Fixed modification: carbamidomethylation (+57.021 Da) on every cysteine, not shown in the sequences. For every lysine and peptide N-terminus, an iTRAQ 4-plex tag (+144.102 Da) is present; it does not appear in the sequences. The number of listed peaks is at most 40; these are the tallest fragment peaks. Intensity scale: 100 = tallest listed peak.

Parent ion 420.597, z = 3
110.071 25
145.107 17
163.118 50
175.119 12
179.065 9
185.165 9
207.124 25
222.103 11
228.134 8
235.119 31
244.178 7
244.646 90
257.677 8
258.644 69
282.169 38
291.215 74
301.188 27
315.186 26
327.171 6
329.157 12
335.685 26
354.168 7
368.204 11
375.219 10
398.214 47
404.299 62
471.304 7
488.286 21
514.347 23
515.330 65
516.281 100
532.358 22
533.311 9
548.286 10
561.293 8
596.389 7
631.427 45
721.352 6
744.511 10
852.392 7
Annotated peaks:
- y1, 291.215
- y2, 404.299
- y3, 532.358
- y4, 631.427
- y5, 744.511
- b1, 282.169
- b3, 516.281
- b3²⁺, 258.644
- b4²⁺, 315.186
- y3-H2O, 514.347
- y3-NH3, 515.330
- a3, 488.286
- PH-CO internal, 207.124
- VQ internal, 228.134
- PH internal, 235.119
- imm H, 110.071
ID: HPHIVQLK
P(correct): 0.99
Mods: only the fixed ones
Chemical formula: C53[13C]6H98N16[15N]2O12
Theoretical neutral mass: 1258.7754 Da
Share of listed intensity explained: 61%
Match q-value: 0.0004
From protein: Serine/threonine-protein kinase ULK3 (ULK3, Q6PHR2)
Position in protein: 71-78
Observed mass: 1258.769 Da
Residues whose order the peaks leave open: P2-H3

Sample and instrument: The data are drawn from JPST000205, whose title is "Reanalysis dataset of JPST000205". Species sampled: Homo sapiens. Quantitative proteomics comparing a metastatic clone of the colorectal cancer cell line HCT116 with its non-metastatic parent clone. Samples were iTRAQ 4-plex labelled (metastatic: 116/117. The sample: strain: HCT116; material: cells; health: colorectal cancer; itraq mix: metastatic clone (116, 117) vs non-metastatic parent clone (114, 115). The enzyme used for digestion was trypsin. Instrument = LTQ Orbitrap Velos.